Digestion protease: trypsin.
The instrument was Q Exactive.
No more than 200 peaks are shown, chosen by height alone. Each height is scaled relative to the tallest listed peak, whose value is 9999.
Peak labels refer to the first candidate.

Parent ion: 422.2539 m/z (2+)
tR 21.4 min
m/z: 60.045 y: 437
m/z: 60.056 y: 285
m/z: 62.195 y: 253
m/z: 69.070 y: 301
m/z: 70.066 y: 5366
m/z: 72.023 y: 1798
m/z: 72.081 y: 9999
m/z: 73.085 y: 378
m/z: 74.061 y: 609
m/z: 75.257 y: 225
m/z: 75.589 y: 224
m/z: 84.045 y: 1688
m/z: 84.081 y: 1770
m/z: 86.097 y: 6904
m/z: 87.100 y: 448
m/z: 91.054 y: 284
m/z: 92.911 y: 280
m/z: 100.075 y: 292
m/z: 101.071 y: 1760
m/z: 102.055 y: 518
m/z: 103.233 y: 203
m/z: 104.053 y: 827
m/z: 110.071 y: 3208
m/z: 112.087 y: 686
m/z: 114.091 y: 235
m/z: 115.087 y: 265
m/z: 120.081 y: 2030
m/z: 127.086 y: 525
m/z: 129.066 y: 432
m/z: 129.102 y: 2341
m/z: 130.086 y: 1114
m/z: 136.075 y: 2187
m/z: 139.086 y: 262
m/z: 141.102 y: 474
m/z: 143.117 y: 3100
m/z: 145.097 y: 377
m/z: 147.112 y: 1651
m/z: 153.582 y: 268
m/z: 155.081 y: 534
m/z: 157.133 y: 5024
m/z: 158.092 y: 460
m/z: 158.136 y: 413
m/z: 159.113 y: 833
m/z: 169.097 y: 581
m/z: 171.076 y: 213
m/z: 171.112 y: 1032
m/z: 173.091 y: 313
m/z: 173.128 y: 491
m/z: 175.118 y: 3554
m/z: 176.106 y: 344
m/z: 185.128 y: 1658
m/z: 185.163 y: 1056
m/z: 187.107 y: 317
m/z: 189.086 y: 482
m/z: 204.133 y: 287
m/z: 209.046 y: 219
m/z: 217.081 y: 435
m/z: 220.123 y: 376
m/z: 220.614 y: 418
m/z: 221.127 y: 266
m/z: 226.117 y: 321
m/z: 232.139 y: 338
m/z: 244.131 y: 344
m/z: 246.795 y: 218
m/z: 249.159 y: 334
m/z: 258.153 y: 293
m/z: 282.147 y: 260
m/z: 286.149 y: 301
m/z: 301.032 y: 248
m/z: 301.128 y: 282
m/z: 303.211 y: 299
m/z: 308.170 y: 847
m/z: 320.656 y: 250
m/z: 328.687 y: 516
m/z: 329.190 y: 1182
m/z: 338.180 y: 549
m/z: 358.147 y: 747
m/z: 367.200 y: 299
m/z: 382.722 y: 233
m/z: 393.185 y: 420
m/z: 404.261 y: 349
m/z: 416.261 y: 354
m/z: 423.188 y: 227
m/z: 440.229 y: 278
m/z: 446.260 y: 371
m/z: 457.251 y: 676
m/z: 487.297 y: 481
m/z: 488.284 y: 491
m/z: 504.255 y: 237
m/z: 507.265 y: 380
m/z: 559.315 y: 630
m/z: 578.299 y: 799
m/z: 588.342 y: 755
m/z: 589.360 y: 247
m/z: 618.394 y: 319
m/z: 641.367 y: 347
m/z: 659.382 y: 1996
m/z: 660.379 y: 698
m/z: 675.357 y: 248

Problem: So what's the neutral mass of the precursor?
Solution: By the relation M = (m/z − 1.00728) × 2, M is 842.493 Da.

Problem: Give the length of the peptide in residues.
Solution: Residue count: 8.

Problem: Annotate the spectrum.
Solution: y1 +R at 175.118, y3 +LQ at 416.261, y4 +A at 487.297, y5 +T at 588.342, y6 +A at 659.382, b2 +AI at 185.128, y1-NH3 at 158.092, y2-NH3 at 286.149, y6-H2O at 641.367, a2 at 157.133, T immonium at 74.061, Q-NH3 immonium at 84.045, L/I immonium at 86.097, Q immonium at 101.071, R-NH3 immonium at 112.087, L/I immonium isotope at 87.100, a2 isotope at 158.136, y6 isotope at 660.379

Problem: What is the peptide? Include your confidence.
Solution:
  AIATALQR	confident, 98%

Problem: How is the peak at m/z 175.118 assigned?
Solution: mz=175.118; ion=y1; description=the last residue (R), charge 1+

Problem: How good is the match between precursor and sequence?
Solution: Theoretical m/z 422.2560; mass error -4.9 ppm.